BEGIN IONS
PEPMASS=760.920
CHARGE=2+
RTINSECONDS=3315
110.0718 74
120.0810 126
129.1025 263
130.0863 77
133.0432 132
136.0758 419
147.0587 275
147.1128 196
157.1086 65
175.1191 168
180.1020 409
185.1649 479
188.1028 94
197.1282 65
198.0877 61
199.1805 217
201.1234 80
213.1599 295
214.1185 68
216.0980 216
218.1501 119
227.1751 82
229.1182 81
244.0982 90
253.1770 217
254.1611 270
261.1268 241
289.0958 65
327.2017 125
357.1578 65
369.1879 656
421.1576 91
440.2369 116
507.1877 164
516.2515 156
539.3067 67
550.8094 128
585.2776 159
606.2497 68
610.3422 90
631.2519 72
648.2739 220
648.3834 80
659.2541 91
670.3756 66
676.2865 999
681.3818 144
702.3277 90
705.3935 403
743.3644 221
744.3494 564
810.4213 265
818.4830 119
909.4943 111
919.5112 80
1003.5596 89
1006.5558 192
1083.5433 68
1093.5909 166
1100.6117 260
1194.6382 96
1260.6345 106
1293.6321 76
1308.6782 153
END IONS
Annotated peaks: immonium F 120.0810 | y1-18 129.1025 | y1-17 130.0863 | y1 147.1128 | a2 185.1649 | y2-17 201.1234 | b2 213.1599 | y2 218.1501 | b3 327.2017 | y7 705.3935 | y8 818.4830 | y10 1006.5558 | y11 1093.5909 | y12 1194.6382 | y13 1308.6782
Best match: IVNTSSTLGPSFVAK
P(correct): 99%
Modifications: none
Cleavages seen: 8 of 14
Observed mass: 1519.825 Da
Order not fixed by the main ion series: I1-V2, S6-T7, G9-V13
Likely co-fragmented peptide: IM(ox)C(cam)PPNIYGNVVK/2 at m/z 760.88, with b2 261.1268 | b3 421.1576 | y9 1003.5596 | y10 1100.6117 | y11 1260.6345

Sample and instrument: Origin (species): Ectocarpus siliculosus. The sample: strain: Ec32; material: histones from isolated nuclei; extract: acid-extracted histones, SDS-PAGE gel band, protease digest. Protease for the digest: trypsin. Which instrument and fragmentation? Q Exactive HF-X and HCD.